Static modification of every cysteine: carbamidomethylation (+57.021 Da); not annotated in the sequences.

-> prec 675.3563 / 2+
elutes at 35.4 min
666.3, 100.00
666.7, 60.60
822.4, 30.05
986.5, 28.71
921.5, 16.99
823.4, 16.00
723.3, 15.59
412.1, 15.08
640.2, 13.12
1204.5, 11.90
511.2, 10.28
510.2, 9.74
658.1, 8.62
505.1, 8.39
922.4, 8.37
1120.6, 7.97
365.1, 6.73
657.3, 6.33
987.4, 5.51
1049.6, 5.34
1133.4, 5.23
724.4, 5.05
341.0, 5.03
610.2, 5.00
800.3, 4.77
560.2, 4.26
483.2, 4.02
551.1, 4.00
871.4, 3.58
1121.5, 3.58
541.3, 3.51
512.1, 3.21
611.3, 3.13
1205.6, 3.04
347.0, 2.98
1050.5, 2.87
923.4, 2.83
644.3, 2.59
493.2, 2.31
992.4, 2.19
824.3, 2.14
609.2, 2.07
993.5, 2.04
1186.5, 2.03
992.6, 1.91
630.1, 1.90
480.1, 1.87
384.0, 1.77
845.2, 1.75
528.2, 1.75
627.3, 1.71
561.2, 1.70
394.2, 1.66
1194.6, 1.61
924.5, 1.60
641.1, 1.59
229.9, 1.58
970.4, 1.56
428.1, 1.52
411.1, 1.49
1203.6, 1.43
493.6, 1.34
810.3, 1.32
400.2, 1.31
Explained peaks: 347.0 y3, 510.2 y4, 723.3 y6, 822.4 y7, 921.5 y8, 992.4 y9, 1049.6 y10, 1120.6 y11, 627.3 b7, 493.2 y4-NH3, 1204.5 y12-NH3, 341.0 b4-NH3, 412.1 b5-NH3, 511.2 b6-NH3, 610.2 b7-NH3, 986.5 b10-NH3, 1186.5 b12-NH3, 666.3 p-H2O^2, 512.1 b6-NH3+i, 922.4 y8+i, 987.4 b10-NH3+i, 1050.5 y10+i, 1121.5 y11+i, 1205.6 y12-NH3+i
Possible peptides: {"QTAGAVVNVYAEK": 0.99}
PTMs: none
Elemental formula: C59H96N16O20
Theoretical neutral mass: 1348.6987 Da
Explained intensity: 60%
Backbone bonds with an ion: 8 of 12
Observed mass: 1348.698 Da
Stretches of unproven order: Q1-T2, N8-V9, A11-K13

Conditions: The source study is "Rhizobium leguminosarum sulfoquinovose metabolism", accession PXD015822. Biological source: Rhizobium cf. leguminosarum. Conditions of this sample: material: whole cell lysate; treatment: sulfoquinovose. Enzymatic digestion was performed using trypsin. Spectra were acquired by CID fragmentation; the instrument was LTQ Orbitrap Elite. Low-resolution MS/MS; allow 0.5 m/z on fragment masses.